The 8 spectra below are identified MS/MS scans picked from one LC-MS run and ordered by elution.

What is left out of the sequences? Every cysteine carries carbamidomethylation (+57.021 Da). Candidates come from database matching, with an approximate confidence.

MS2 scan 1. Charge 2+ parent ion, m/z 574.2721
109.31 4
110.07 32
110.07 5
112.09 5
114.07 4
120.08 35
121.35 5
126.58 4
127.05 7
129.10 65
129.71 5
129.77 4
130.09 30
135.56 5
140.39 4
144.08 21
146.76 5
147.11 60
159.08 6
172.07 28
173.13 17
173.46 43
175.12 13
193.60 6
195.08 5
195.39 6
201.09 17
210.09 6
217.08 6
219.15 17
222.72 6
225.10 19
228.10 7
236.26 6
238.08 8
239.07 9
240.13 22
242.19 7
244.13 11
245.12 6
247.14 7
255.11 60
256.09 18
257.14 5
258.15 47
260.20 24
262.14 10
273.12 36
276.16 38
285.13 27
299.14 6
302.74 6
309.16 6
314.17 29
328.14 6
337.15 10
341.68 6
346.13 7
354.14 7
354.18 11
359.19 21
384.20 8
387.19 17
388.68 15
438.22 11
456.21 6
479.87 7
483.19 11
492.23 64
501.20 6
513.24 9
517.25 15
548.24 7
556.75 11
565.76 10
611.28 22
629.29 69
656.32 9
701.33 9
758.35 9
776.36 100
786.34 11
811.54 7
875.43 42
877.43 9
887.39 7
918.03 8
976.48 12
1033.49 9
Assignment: NGTVFHSEEK
Confidence in the match: confident, 99%
Precursor mass error: -0.8 ppm
Protein match: Rubredoxin (rbr, D5RD91)
Peak assignments: 110.07 = immonium H, 120.08 = immonium F, 129.10 = y1-H2O, 130.09 = y1-NH3, 144.08 = a2, 147.11 = y1, 159.08 = internal GT, 172.07 = b2, 217.08 = internal SE, 219.15 = internal VF-CO, 225.10 = internal HS, 245.12 = a3, 247.14 = internal VF, 255.11 = b3-H2O, 256.09 = b3-NH3, 257.14 = internal FH-CO, 258.15 = y2-H2O, 273.12 = b3, 276.16 = y2, 285.13 = internal FH, 346.13 = internal SEE, 354.14 = internal HSE, 354.18 = b4-H2O, 384.20 = internal VFH, 387.19 = y3-H2O, 388.68 = y6++, 438.22 = y7++, 492.23 = y4, 517.25 = y9++, 565.76 = precursor-NH3++, 611.28 = y5-H2O, 629.29 = y5, 656.32 = b6, 758.35 = y6-H2O, 776.36 = y6, 875.43 = y7, 976.48 = y8, 1033.49 = y9

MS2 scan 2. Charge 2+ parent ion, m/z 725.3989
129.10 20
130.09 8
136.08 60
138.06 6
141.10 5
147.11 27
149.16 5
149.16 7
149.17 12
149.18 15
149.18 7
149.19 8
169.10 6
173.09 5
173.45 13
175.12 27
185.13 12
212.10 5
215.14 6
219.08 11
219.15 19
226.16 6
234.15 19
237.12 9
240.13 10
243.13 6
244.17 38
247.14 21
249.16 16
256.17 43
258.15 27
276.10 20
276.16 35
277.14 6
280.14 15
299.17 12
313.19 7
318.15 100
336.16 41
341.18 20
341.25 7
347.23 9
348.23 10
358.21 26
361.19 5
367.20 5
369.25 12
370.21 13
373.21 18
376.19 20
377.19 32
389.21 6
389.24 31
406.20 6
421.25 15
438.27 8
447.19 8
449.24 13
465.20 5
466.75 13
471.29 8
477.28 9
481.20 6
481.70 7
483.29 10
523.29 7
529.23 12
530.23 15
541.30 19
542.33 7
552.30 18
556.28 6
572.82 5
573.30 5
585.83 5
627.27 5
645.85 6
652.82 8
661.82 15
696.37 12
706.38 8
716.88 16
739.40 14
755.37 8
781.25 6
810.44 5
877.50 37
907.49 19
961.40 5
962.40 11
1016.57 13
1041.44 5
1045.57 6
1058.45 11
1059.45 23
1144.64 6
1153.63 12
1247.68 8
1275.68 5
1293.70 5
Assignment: AAHHRPYVIVMR
Confidence in the match: confident, 99%
Precursor mass error: +0.6 ppm
Protein match: Probable cytosol aminopeptidase (pepA, Q8RHT8)
Peak assignments: 136.08 = immonium Y, 175.12 = y1, 280.14 = b3, 466.75 = b8++, 523.29 = b9++, 556.28 = b5-NH3, 572.82 = b10++, 573.30 = b5, 585.83 = y9++, 645.85 = y10-NH3++, 716.88 = precursor-NH3++, 877.50 = y7, 1016.57 = y8-NH3, 1045.57 = b9, 1144.64 = b10, 1153.63 = y9-NH3, 1247.68 = a11, 1275.68 = b11

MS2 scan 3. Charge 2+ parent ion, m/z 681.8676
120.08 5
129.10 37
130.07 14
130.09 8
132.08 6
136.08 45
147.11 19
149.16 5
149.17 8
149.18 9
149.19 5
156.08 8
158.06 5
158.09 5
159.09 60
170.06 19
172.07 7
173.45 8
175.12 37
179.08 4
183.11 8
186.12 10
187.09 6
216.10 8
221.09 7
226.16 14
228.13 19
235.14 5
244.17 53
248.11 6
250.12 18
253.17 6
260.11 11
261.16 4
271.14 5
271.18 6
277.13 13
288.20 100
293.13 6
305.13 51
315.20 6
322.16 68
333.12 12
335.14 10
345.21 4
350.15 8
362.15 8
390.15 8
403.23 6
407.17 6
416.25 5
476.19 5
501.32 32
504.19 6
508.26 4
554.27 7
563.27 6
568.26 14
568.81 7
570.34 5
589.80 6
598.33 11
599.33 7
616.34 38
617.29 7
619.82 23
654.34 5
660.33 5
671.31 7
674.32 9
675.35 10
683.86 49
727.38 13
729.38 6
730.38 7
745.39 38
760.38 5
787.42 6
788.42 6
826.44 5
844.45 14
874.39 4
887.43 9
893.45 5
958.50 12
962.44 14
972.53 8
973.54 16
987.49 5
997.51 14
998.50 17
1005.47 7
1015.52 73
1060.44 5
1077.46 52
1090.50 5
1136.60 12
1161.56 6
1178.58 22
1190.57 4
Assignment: GAVYGKEELTAPK
Confidence in the match: fairly confident, 85%
Precursor mass error: +1.1 ppm
Protein match: Molybdopterin oxidoreductase (HMPREF0397_0781, D5RC46)
Peak assignments: 129.10 = y1-H2O, 130.09 = y1-NH3, 136.08 = immonium Y, 147.11 = y1, 226.16 = y2-H2O, 228.13 = b3, 244.17 = y2, 315.20 = y3, 416.25 = y4, 787.42 = y7, 972.53 = y9
Likely co-fragmented peptide: YGNNRIEDDIR, charge 2, m/z 682.83; its peaks: 175.12 = y1, 221.09 = b2, 288.20 = y2, 335.14 = b3, 403.23 = y3, 760.38 = y6, 962.44 = b8, 1077.46 = b9

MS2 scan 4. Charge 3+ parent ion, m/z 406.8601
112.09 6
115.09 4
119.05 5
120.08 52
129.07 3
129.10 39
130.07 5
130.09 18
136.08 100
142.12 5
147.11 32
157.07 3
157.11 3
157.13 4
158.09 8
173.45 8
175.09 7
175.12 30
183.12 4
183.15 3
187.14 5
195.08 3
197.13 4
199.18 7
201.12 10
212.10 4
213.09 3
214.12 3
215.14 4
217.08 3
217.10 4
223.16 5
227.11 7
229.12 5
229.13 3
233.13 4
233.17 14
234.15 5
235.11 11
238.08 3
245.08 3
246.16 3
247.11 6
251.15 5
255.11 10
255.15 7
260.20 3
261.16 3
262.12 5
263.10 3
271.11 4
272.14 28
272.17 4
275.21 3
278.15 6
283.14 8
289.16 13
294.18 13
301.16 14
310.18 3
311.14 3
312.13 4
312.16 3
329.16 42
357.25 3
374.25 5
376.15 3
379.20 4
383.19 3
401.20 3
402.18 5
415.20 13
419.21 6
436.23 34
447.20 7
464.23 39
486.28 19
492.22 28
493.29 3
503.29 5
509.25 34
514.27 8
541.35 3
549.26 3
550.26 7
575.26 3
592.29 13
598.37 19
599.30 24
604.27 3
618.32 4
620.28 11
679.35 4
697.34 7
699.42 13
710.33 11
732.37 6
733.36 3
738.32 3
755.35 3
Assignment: RDGYQYFNR
Confidence in the match: confident, 99%
Precursor mass error: +0.6 ppm
Protein match: Outer membrane autotransporter barrel domain protein (HMPREF0397_1639, D5REK4)
Peak assignments: 112.09 = immonium R-NH3, 120.08 = immonium F, 136.08 = immonium Y, 157.11 = y1-H2O, 158.09 = y1-NH3, 175.12 = y1, 255.11 = b2-NH3, 262.12 = internal FN, 272.14 = b2, 283.14 = internal YF-CO, 289.16 = y2, 301.16 = a3, 311.14 = internal YF, 312.13 = b3-NH3, 329.16 = b3, 419.21 = y3-NH3, 436.23 = y3, 464.23 = a4, 492.22 = b4, 592.29 = a5, 599.30 = y4, 620.28 = b5, 710.33 = y5-NH3
Likely co-fragmented peptide: IINFNDEARK, charge 3, m/z 407.22; its peaks: 147.11 = y1, 374.25 = y3, 503.29 = y4, 618.32 = y5, 732.37 = y6

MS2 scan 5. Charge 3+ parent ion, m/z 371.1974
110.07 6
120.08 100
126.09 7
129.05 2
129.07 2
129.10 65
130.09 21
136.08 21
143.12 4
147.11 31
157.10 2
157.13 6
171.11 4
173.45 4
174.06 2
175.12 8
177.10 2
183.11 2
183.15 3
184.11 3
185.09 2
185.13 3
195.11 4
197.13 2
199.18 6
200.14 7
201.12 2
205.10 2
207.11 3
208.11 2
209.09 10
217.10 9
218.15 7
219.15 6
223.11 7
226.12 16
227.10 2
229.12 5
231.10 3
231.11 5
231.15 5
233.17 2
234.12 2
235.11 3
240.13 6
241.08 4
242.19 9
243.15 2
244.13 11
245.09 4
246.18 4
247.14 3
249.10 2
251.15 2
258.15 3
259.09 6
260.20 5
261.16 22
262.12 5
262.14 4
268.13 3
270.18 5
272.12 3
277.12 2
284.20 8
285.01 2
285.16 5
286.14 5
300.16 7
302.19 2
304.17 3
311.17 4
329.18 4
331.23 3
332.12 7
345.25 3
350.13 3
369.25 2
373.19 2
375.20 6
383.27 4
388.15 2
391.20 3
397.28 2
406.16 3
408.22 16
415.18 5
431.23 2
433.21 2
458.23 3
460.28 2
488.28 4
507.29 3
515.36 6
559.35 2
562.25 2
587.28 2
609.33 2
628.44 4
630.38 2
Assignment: AKEEFVFNK
Confidence in the match: confident, 99%
Precursor mass error: -0.5 ppm
Protein match: AlgX/AlgJ SGNH hydrolase-like domain-containing protein (HMPREF0397_1937, D5RFF2)
Peak assignments: 120.08 = immonium F, 129.10 = y1-H2O, 130.09 = y1-NH3, 147.11 = y1, 183.11 = b2-NH3, 200.14 = b2, 243.15 = y2-H2O, 244.13 = y2-NH3, 261.16 = y2, 311.17 = b3-H2O, 329.18 = b3, 388.15 = internal EEF-H2O, 391.20 = y3-NH3, 406.16 = internal EEF, 408.22 = y3, 458.23 = b4, 507.29 = y4, 587.28 = b5-H2O

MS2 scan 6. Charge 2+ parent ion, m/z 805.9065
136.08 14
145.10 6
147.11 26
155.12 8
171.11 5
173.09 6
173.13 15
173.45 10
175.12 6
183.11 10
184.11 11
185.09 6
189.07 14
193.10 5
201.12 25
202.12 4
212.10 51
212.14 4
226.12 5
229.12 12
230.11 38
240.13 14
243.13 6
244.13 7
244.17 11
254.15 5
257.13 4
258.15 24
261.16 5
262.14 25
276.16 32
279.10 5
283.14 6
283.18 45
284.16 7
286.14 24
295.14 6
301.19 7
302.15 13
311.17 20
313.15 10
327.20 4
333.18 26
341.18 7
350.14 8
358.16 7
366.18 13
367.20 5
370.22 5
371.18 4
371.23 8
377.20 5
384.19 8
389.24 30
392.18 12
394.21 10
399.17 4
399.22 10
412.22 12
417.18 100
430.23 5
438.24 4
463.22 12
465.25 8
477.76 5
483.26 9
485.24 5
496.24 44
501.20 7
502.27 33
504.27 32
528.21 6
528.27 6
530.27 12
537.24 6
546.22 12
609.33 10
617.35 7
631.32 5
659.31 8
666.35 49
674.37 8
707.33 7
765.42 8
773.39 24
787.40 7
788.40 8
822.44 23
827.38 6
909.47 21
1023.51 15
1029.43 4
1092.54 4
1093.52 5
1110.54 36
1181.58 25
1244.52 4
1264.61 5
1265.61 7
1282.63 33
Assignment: AGTVTASNSGVGLYADK
Confidence in the match: confident, 99%
Precursor mass error: +2.3 ppm
Protein match: Autotransporter beta-domain protein (HMPREF0397_1159, D5RD74)
Peak assignments: 136.08 = immonium Y, 147.11 = y1, 202.12 = a3, 212.10 = b3-H2O, 230.11 = b3, 240.13 = internal GTV-H2O, 244.13 = y2-H2O, 258.15 = internal GTV, 262.14 = y2, 311.17 = b4-H2O, 327.20 = internal GVGL, 333.18 = y3, 350.14 = internal YAD, 412.22 = b5-H2O, 430.23 = b5, 463.22 = internal LYAD, 483.26 = b6-H2O, 496.24 = y4, 609.33 = y5, 666.35 = y6, 765.42 = y7, 822.44 = y8, 909.47 = y9, 1023.51 = y10, 1092.54 = y11-H2O, 1093.52 = y11-NH3, 1110.54 = y11, 1181.58 = y12, 1264.61 = y13-H2O, 1265.61 = y13-NH3, 1282.63 = y13

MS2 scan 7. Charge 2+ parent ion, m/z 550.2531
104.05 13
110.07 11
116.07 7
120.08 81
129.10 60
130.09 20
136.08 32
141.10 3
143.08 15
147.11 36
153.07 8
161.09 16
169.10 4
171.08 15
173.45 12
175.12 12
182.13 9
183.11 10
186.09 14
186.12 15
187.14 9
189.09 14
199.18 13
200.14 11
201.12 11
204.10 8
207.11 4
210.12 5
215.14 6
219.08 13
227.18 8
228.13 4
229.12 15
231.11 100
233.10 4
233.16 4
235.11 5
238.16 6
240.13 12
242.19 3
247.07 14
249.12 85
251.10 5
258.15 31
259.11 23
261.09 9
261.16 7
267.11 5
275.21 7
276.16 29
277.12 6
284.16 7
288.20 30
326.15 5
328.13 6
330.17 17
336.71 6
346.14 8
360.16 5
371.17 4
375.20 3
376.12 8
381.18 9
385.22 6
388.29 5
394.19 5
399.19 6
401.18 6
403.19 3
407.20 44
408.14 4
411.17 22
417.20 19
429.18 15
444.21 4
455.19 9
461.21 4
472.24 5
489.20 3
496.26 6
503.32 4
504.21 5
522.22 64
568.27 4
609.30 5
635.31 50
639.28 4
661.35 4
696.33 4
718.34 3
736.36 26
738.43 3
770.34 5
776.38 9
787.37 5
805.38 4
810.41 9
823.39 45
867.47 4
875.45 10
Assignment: EFSTLDMEK
Confidence in the match: confident, 99%
Precursor mass error: +1.2 ppm
Protein match: Oxidoreductase, NAD-binding domain protein (wlbA, D5RFG6)
Peak assignments: 104.05 = immonium M, 120.08 = immonium F, 129.10 = y1-H2O, 130.09 = y1-NH3, 147.11 = y1, 187.14 = internal TL-CO, 201.12 = internal LD-CO, 207.11 = internal FS-CO, 215.14 = internal TL, 219.08 = internal DM-CO, 229.12 = internal LD, 233.10 = internal ME-CO, 235.11 = internal FS, 247.07 = internal DM, 249.12 = a2, 258.15 = y2-H2O, 259.11 = b2-H2O, 261.09 = internal ME, 276.16 = y2, 277.12 = b2, 330.17 = internal TLD, 346.14 = b3-H2O, 360.16 = internal LDM, 376.12 = internal DME, 403.19 = y7-H2O++, 407.20 = y3, 417.20 = internal STLD, 461.21 = internal TLDM, 489.20 = internal LDME, 504.21 = y4-H2O, 522.22 = y4, 635.31 = y5, 718.34 = y6-H2O, 736.36 = y6, 805.38 = y7-H2O, 823.39 = y7
Likely co-fragmented peptide: TSHEIQKVEVMDYEDLKK, charge 4, m/z 548.78; its peaks: 189.09 = b2, 275.21 = y2, 326.15 = b3, 388.29 = y3, 455.19 = b4, 503.32 = y4, 568.27 = b5, 696.33 = b6

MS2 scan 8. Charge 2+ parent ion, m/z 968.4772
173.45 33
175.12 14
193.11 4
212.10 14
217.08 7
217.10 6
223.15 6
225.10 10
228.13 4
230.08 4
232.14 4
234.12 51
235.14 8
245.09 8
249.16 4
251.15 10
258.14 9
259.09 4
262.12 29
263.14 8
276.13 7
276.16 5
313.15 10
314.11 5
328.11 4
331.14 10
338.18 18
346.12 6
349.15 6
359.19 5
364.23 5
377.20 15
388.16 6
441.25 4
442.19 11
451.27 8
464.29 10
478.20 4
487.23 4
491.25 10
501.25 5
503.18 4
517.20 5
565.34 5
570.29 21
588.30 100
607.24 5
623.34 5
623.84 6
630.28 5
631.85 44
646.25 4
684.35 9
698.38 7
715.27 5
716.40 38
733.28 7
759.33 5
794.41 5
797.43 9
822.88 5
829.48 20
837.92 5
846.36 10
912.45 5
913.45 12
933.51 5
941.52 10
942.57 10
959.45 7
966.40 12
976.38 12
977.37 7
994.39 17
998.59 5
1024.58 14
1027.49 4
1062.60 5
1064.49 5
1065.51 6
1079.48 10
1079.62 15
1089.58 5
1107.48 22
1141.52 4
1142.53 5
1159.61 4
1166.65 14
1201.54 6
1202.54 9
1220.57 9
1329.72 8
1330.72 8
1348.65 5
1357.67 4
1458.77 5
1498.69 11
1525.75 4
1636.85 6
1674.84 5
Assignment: NFSEEYSHIIKPNTEK
Confidence in the match: confident, 99%
Precursor mass error: +1.3 ppm
Protein match: DUF4357 domain-containing protein (HMPREF0397_1328, D5RDP3)
Peak assignments: 212.10 = internal PN, 217.08 = internal SE, 223.15 = internal HI-CO, 225.10 = internal SH, 234.12 = a2, 245.09 = b2-NH3, 251.15 = internal HI, 258.14 = y2-H2O, 259.09 = internal EE, 262.12 = b2, 276.16 = y2, 313.15 = internal PNT, 328.11 = internal SEE-H2O, 331.14 = b3-H2O, 338.18 = internal SHI, 346.12 = internal SEE, 349.15 = b3, 359.19 = y3-H2O, 364.23 = internal HII, 377.20 = y3, 388.16 = internal YSH, 441.25 = internal KPNT, 442.19 = internal PNTE, 451.27 = internal SHII, 478.20 = b4, 491.25 = y4, 501.25 = internal YSHI, 517.20 = internal EYSH, 570.29 = y5-H2O, 588.30 = y5, 607.24 = b5, 698.38 = y6-H2O, 716.40 = y6, 794.41 = y13++, 829.48 = y7, 837.92 = y14++, 942.57 = y8, 966.40 = a8, 976.38 = b8-H2O, 977.37 = b8-NH3, 994.39 = b8, 1062.60 = y9-NH3, 1079.48 = a9, 1079.62 = y9, 1107.48 = b9, 1166.65 = y10, 1202.54 = b10-H2O, 1220.57 = b10, 1329.72 = y11, 1330.72 = y11 isotope, 1348.65 = b11, 1458.77 = y12, 1674.84 = y14

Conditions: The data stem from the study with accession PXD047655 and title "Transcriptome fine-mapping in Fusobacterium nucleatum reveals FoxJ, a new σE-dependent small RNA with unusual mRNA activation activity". Biological source: Fusobacterium nucleatum subsp. nucleatum ATCC 23726. The protease used was trypsin. Acquired on Orbitrap Fusion with HCD.